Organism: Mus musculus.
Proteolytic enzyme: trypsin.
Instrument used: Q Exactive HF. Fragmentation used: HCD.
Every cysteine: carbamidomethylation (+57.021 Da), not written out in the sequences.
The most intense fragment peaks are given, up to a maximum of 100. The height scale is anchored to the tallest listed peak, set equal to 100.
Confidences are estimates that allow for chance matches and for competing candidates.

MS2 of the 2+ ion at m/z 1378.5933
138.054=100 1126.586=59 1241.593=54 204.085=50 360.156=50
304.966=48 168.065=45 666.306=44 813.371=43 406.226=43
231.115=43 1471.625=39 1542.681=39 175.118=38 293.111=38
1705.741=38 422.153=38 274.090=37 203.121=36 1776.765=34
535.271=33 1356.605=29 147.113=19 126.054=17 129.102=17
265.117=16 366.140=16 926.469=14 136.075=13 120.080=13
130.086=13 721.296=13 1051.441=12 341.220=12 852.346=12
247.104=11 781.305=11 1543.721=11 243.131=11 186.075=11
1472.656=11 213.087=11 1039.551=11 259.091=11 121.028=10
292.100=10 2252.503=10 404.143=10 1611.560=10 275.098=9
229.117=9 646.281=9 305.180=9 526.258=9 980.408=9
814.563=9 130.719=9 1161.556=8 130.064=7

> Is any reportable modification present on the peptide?
Yes, the following: deamidation on N14.

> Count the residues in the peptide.
Its length is 24 residues.

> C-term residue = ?
Lysine (K)

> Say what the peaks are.
immonium F: 120.08
y1-H2O: 129.10
y1-NH3: 130.09
immonium Y: 136.08
y1: 147.11
a2: 203.12
int VE: 229.12
b2: 231.12
int EE: 259.09
int EY-CO: 265.12
int EY: 293.11
y3: 305.18
b3: 360.16
int EYE-H2O: 404.14
y4: 406.23
int EYE: 422.15
y5: 535.27
y6: 666.31
b6: 781.31
y7: 813.37
b7: 852.35
y8: 926.47
b8: 980.41
y9: 1039.55
b9: 1051.44
y10: 1126.59
y11: 1241.59
y14: 1542.68
y15: 1705.74
y16: 1776.77

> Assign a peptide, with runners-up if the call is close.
{"MVEYEEAQAYADDN[+0.9840]SLLFMETSAK": "98%"}

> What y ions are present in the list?
y1, y3, y4, y5, y6, y7, y8, y9, y10, y11, y14, y15 and y16.